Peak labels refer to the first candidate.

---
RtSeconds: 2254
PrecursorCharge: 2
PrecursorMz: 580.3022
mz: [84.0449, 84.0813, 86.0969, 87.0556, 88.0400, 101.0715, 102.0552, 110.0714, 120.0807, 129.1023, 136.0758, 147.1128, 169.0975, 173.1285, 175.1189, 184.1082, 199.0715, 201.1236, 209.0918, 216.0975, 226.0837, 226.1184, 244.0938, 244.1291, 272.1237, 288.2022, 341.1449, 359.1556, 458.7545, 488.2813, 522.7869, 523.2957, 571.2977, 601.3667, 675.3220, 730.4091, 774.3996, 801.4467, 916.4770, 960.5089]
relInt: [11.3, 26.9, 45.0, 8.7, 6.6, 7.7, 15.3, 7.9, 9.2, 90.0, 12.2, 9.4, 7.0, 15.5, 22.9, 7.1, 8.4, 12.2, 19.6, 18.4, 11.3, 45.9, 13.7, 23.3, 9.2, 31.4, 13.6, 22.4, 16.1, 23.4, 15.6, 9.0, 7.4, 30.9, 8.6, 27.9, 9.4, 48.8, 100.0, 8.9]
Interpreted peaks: y1 +R = 175.1189; y2 +L = 288.2022; y4 +AE = 488.2813; y5 +I = 601.3667; y6 +E = 730.4091; y7 +A = 801.4467; y8 +D = 916.4770; y9++ +K = 522.7869; b2 +DK = 244.1291; b3 +D = 359.1556; b2-H2O = 226.1184; b3-H2O = 341.1449; a1 = 88.0400; precursor-H2O++ = 571.2977; E-H2O immonium = 84.0449; K-NH3 immonium = 84.0813; L/I immonium = 86.0969; E immonium = 102.0552
Peptide: DKDAEIAELR
Certainty: firm, 99%
Modified residues: none | Monoisotopic mass: 1158.5881 Da | Error: +1.5 ppm | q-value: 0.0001 | Neutral mass: 1158.590 Da | Order not fixed by the main ion series: A7-E8

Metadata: Sample source (organism): Giardia lamblia ATCC 50803. Proteins were cut into peptides with trypsin. These are HCD spectra acquired on Q Exactive Plus.